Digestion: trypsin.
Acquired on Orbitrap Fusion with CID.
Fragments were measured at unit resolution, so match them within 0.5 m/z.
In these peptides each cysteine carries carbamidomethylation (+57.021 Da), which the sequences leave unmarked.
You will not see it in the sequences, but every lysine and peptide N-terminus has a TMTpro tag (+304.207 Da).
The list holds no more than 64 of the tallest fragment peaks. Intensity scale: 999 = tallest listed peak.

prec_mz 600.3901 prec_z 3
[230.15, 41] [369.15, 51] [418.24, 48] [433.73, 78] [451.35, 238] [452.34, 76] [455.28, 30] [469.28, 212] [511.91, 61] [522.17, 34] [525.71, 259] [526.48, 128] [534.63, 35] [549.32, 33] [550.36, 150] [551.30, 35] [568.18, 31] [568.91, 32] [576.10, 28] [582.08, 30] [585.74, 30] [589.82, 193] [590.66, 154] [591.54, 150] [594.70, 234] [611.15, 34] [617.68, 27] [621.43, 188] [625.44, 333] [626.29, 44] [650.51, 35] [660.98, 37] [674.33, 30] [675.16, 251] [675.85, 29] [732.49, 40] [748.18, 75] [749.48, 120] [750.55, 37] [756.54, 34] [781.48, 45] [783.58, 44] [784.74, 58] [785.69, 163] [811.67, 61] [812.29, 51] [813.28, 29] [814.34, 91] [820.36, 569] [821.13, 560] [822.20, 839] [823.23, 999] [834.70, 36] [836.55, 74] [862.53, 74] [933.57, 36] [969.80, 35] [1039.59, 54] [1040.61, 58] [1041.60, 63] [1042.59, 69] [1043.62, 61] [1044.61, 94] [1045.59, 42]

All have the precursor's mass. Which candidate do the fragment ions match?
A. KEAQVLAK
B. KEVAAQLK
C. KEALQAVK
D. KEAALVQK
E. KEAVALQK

C
b and y ion matches: 8 for A, 7 for B, 13 for C, 8 for D and 8 for E.

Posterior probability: 99%
Assignments: 433.73 [b2²⁺], 451.35 [y1], 452.34 [y1 M+1], 469.28 [b3²⁺], 525.71 [b4²⁺], 550.36 [y2], 551.30 [y2 M+1], 589.82 [b5²⁺], 594.70 [prec-H2O³⁺], 621.43 [y3], 625.44 [b6²⁺], 675.16 [b7²⁺], 732.49 [y4-NH3], 749.48 [y4], 750.55 [y4 M+1], 862.53 [y5], 933.57 [y6], 1044.61 [y7-H2O]